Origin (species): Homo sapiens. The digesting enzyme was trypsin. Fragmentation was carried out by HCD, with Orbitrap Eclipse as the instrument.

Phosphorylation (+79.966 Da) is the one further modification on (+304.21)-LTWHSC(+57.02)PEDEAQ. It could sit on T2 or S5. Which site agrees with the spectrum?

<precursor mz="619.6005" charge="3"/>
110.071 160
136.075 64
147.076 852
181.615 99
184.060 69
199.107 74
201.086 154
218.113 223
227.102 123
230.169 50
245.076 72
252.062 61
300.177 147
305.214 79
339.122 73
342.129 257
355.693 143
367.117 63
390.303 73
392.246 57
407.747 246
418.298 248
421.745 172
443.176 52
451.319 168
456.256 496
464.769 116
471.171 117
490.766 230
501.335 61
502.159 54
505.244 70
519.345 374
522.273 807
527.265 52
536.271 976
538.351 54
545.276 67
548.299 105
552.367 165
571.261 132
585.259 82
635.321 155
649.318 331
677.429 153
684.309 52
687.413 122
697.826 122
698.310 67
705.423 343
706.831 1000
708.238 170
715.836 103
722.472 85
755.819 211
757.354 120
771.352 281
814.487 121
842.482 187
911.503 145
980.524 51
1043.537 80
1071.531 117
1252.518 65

b(2)+ at 519.345, b(3)+ at 705.423 and b(4)+ at 842.482 will fit S5 but will not fit T2. The modification is located at S5, i.e. (+304.21)-LTWHS(+79.97)C(+57.02)PEDEAQ.

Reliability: firm, 99%
Fragment matches: imm. H 110.071; y(1)+ 147.076; PE-CO internal 199.107; y(2)-NH3+ 201.086; y(2)+ 218.113; PE internal 227.102; ED internal 245.076; intact tag 305.214; PED internal 342.129; a(1)+ 390.303; b(1)+ 418.298; b(4)++ 421.745; b(5)-H3PO4++ 456.256; PEDE internal 471.171; b(2)-H2O+ 501.335; C(+57.02)PED internal 502.159; b(5)++ 505.244; b(2)+ 519.345; b(6)-H3PO4++ 536.271; b(6)++ 585.259; b(8)-H3PO4++ 649.318; a(3)+ 677.429; b(3)-H2O+ 687.413; b(8)++ 698.310; b(3)+ 705.423; b(9)-H3PO4++ 706.831; b(9)++ 755.819; b(10)-H3PO4++ 771.352; a(4)+ 814.487; b(4)+ 842.482; b(5)-H3PO4+ 911.503; b(6)-H3PO4+ 1071.531